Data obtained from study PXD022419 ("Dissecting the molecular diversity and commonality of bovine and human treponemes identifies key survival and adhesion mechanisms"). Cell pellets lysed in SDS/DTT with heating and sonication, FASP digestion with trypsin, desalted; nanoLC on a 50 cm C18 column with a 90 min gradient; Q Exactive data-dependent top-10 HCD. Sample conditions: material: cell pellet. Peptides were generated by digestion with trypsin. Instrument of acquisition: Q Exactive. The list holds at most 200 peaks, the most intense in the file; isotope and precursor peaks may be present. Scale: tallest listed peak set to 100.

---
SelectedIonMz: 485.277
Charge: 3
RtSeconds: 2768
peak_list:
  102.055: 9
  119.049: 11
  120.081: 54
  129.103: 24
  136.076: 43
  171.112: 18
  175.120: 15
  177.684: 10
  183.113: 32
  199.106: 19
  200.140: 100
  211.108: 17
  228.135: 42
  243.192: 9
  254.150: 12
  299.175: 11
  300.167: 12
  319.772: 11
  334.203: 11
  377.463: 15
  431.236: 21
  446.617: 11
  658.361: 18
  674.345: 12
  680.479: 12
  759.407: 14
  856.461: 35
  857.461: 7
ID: NLAVTVPTNIQQR [0.99]
Modifications: none
Elemental formula: C62H108N20O20
Calculated monoisotopic mass: 1452.8049 Da
Matched intensity: 52%
Cleavages seen: 7 of 12
From protein: Flagellar filament outer layer protein FlaA (HMPREF9195_00014, A0AA87NNU0)
Measured neutral mass: 1452.809 Da
Explained peaks:
171.112 → int. AV
175.120 → y1
199.106 → int. PT
200.140 → a2
211.108 → b2-NH3
228.135 → b2
299.175 → b3
431.236 → y3
658.361 → y5
759.407 → y6
856.461 → y7
857.461 → y7 13C